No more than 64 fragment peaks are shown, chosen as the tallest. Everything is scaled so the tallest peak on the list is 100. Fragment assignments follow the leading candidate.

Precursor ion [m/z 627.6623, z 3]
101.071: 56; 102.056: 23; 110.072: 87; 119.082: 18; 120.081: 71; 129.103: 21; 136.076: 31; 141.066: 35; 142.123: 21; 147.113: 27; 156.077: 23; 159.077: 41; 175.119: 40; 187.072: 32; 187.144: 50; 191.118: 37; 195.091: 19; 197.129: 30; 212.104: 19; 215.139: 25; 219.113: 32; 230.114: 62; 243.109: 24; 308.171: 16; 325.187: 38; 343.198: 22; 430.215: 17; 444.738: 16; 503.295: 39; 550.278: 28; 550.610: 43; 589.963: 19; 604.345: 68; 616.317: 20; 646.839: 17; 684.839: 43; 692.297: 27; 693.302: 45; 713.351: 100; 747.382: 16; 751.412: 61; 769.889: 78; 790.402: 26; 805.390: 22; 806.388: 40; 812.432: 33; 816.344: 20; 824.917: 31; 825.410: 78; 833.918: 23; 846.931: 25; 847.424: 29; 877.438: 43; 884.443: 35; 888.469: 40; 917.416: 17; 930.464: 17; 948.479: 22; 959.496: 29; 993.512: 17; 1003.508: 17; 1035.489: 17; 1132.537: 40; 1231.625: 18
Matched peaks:
ion	m/z
y1 +R	175.119
y4 +SLQ	503.295
y5 +T	604.345
y6 +F	751.412
y7 +H	888.469
y7^2+	444.738
y8 +D	1003.508
y9 +E	1132.537
y11^2+ +HV	684.839
y12^2+ +G	713.351
y13^2+ +L	769.889
y14^2+ +Q	833.918
y15^2+ +T	884.443
y15^3+	589.963
b2 +LT	215.139
b3 +Q	343.198
b9	993.512
y14-H2O^2+	824.917
y14-NH3^2+	825.410
b2-H2O	197.129
b3-H2O	325.187
a2	187.144
int. TQ-H2O	212.104
int. TQ	230.114
int. LGH	308.171
immonium Q	101.071
immonium E	102.056
immonium H	110.072
immonium F	120.081
Top hit: LTQLGHVEDHFTSLQR (strong, 90%)
Monoisotopic mass: 1879.9541 Da
Mass error: +5.8 ppm
Share of listed intensity explained: 57%
Backbone bonds with an ion: 12 of 15
Measured neutral mass: 1879.965 Da
Residues whose order the peaks leave open: H6-V7, S13-Q15

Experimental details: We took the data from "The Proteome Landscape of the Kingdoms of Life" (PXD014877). Enzyme used for proteolysis: trypsin. Fragment spectra were generated by HCD and measured on Q Exactive.